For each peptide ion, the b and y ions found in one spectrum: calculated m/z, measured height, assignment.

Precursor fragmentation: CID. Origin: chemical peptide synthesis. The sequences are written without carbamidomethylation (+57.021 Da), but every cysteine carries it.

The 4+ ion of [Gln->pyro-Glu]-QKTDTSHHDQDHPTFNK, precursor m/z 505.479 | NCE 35
171.095 / 1 = b(3)(2+)
240.134 / 17 = b(2)
261.156 / 3 = y(2)
279.132 / 4 = b(5)(2+)
303.666 / 71 = y(5)(2+)
341.182 / 3 = b(3)
345.149 / 1 = b(9)(3+)
367.837 / 3 = y(9)(3+)
372.195 / 9 = y(6)(2+)
391.177 / 8 = b(7)(2+)
408.224 / 11 = y(3)
413.523 / 27 = y(10)(3+)
426.178 / 2 = b(11)(3+)
429.709 / 1 = y(7)(2+)
456.209 / 32 = b(4)
459.707 / 21 = b(8)(2+)
471.864 / 23 = b(12)(3+)
488.220 / 14 = y(12)(3+)
493.738 / 8 = y(8)(2+)
509.272 / 5 = y(4)
517.220 / 11 = b(9)(2+)
521.903 / 67 = y(13)(3+)
537.898 / 5 = b(14)(3+)
551.252 / 18 = y(9)(2+)
557.257 / 2 = b(5)
560.245 / 29 = y(14)(3+)
581.250 / 6 = b(10)(2+)
586.920 / 3 = b(15)(3+)
593.928 / 100 = y(15)(3+)
606.325 / 31 = y(5)
619.781 / 37 = y(10)(2+)
624.935 / 43 = b(16)(3+)
636.626 / 3 = y(16)(3+)
638.763 / 28 = b(11)(2+)
644.289 / 2 = b(6)
688.311 / 4 = y(11)(2+)
707.293 / 55 = b(12)(2+)
731.827 / 1 = y(12)(2+)
743.383 / 3 = y(6)
781.348 / 8 = b(7)
782.350 / 7 = y(13)(2+)
839.864 / 2 = y(14)(2+)
858.410 / 2 = y(7)
879.877 / 2 = b(15)(2+)
1276.519 / 1 = b(11)

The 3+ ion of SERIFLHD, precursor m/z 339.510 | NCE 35
134.045 / 5 = y(1)
187.095 / 5 = b(3)(2+)
217.082 / 15 = b(2)
243.637 / 8 = b(4)(2+)
266.132 / 16 = y(4)(2+)
271.104 / 7 = y(2)
317.171 / 7 = b(5)(2+)
322.674 / 10 = y(5)(2+)
373.183 / 11 = b(3)
373.713 / 2 = b(6)(2+)
384.188 / 44 = y(3)
400.724 / 100 = y(6)(2+)
442.243 / 11 = b(7)(2+)
465.246 / 62 = y(7)(2+)
486.267 / 13 = b(4)
531.256 / 35 = y(4)
644.340 / 2 = y(5)

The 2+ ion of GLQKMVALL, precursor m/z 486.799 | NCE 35
171.113 / 5 = b(2)
245.186 / 12 = y(2)
299.171 / 3 = b(3)
316.223 / 16 = y(3)
337.717 / 3 = y(6)(2+)
364.710 / 2 = b(7)(2+)
401.746 / 16 = y(7)(2+)
415.292 / 4 = y(4)
421.252 / 71 = b(8)(2+)
427.266 / 4 = b(4)
458.288 / 8 = y(8)(2+)
546.332 / 3 = y(5)
558.307 / 3 = b(5)
657.375 / 32 = b(6)
674.427 / 6 = y(6)
728.412 / 27 = b(7)
802.486 / 8 = y(7)
841.496 / 100 = b(8)

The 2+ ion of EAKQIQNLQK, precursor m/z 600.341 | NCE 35
275.171 / 11 = y(2)
329.182 / 5 = b(3)
388.255 / 10 = y(3)
436.253 / 3 = y(7)(2+)
457.241 / 14 = b(4)
463.259 / 4 = b(8)(2+)
500.301 / 91 = y(8)(2+)
502.298 / 39 = y(4)
527.288 / 12 = b(9)(2+)
535.819 / 100 = y(9)(2+)
570.325 / 15 = b(5)
630.357 / 56 = y(5)
698.383 / 7 = b(6)
743.441 / 82 = y(6)
812.426 / 6 = b(7)
871.500 / 79 = y(7)
925.510 / 10 = b(8)
999.595 / 4 = y(8)
1053.569 / 18 = b(9)

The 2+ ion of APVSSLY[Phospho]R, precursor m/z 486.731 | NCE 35
169.097 / 15 = b(2)
175.119 / 2 = y(1)
268.166 / 19 = b(3)
309.636 / 1 = y(4)(2+)
353.152 / 1 = y(5)(2+)
355.198 / 12 = b(4)
402.686 / 13 = y(6)(2+)
418.149 / 12 = y(2)
442.230 / 10 = b(5)
451.213 / 85 = y(7)(2+)
531.233 / 16 = y(3)
555.314 / 3 = b(6)
618.265 / 40 = y(4)
705.297 / 100 = y(5)
798.343 / 2 = b(7)
804.365 / 42 = y(6)
901.418 / 1 = y(7)

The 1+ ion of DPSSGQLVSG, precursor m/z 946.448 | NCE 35
572.231 / 9 = b(6)
647.336 / 2 = y(7)
685.315 / 24 = b(7)
734.368 / 2 = y(8)
784.384 / 100 = b(8)
831.421 / 2 = y(9)
871.416 / 30 = b(9)

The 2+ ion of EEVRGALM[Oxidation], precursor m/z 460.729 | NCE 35
166.053 / 100 = y(1)
259.092 / 6 = b(2)
279.137 / 84 = y(2)
331.686 / 4 = y(6)(2+)
350.174 / 4 = y(3)
407.196 / 18 = y(4)
514.262 / 4 = b(4)
563.297 / 27 = y(5)
642.321 / 8 = b(6)
662.365 / 12 = y(6)
755.405 / 27 = b(7)

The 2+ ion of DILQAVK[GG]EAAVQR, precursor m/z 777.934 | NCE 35
229.118 / 4 = b(2)
303.178 / 26 = y(2)
342.202 / 9 = b(3)
402.246 / 42 = y(3)
458.254 / 3 = y(7)(2+)
470.261 / 7 = b(4)
473.283 / 65 = y(4)
506.277 / 1 = b(8)(2+)
507.788 / 4 = y(8)(2+)
541.298 / 34 = b(5)
541.796 / 11 = b(9)(2+)
543.307 / 5 = y(9)(2+)
544.320 / 44 = y(5)
607.336 / 15 = y(10)(2+)
640.366 / 28 = b(6)
663.878 / 47 = y(11)(2+)
673.363 / 71 = y(6)
882.504 / 11 = b(7)
915.501 / 100 = y(7)
1011.547 / 8 = b(8)
1014.569 / 55 = y(8)
1082.584 / 21 = b(9)
1085.606 / 59 = y(9)
1153.621 / 21 = b(10)
1213.665 / 13 = y(10)
1252.690 / 21 = b(11)
1326.749 / 2 = y(11)
1380.748 / 11 = b(12)

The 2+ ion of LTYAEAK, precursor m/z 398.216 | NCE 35
147.113 / 2 = y(1)
215.139 / 35 = b(2)
218.150 / 18 = y(2)
291.150 / 2 = y(5)(2+)
347.193 / 5 = y(3)
418.230 / 8 = y(4)
449.239 / 3 = b(4)
578.282 / 12 = b(5)
581.293 / 100 = y(5)
649.319 / 2 = b(6)
682.341 / 14 = y(6)

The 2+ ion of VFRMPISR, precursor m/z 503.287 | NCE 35
175.119 / 35 = y(1)
247.144 / 17 = b(2)
262.151 / 10 = y(2)
267.646 / 1 = b(4)(2+)
302.168 / 5 = y(5)(2+)
316.173 / 8 = b(5)(2+)
372.715 / 18 = b(6)(2+)
375.235 / 20 = y(3)
380.218 / 25 = y(6)(2+)
403.245 / 56 = b(3)
416.231 / 6 = b(7)(2+)
453.753 / 18 = y(7)(2+)
472.288 / 94 = y(4)
534.286 / 20 = b(4)
603.328 / 100 = y(5)
631.338 / 5 = b(5)
744.423 / 50 = b(6)
759.429 / 7 = y(6)
831.455 / 52 = b(7)